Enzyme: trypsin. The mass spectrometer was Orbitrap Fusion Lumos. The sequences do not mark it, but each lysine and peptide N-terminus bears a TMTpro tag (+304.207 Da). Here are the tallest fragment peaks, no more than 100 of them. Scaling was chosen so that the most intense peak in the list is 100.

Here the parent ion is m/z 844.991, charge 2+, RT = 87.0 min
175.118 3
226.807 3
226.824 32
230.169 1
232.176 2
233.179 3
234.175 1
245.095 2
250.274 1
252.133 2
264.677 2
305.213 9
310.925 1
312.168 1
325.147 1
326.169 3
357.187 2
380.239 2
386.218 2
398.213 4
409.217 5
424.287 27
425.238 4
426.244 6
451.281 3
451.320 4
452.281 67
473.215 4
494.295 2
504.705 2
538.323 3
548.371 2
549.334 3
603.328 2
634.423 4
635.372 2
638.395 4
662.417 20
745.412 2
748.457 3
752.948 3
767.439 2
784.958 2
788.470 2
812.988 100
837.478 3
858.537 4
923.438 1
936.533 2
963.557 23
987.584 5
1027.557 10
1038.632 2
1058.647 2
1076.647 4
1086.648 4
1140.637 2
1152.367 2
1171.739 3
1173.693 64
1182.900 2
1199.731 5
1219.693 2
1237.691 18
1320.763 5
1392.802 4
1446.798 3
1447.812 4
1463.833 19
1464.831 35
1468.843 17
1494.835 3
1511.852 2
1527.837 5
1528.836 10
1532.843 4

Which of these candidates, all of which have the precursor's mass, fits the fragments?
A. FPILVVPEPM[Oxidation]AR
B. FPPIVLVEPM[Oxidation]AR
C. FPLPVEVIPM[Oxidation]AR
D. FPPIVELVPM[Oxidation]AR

Answer: C, FPLPVEVIPM[Oxidation]AR.

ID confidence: secure
Labelled peaks: 175.118 = y1, 305.213 = cleaved tag, 326.169 = int(PVE), 424.287 = a1, 425.238 = int(PVEV), 426.244 = y4-CH4SO, 452.281 = b1, 473.215 = y4-NH3, 538.323 = int(PVEVI), 549.334 = b2, 603.328 = y5, 634.423 = a3, 635.372 = int(PLPVEV), 638.395 = y6-CH4SO, 662.417 = b3, 767.439 = y7-CH4SO, 812.988 = precursor-CH4SO++, 858.537 = b5, 963.557 = y9-CH4SO, 987.584 = b6, 1027.557 = y9, 1058.647 = a7, 1076.647 = y10-CH4SO, 1086.648 = b7, 1140.637 = y10, 1171.739 = a8, 1173.693 = y11-CH4SO, 1199.731 = b8, 1219.693 = y11-H2O, 1237.691 = y11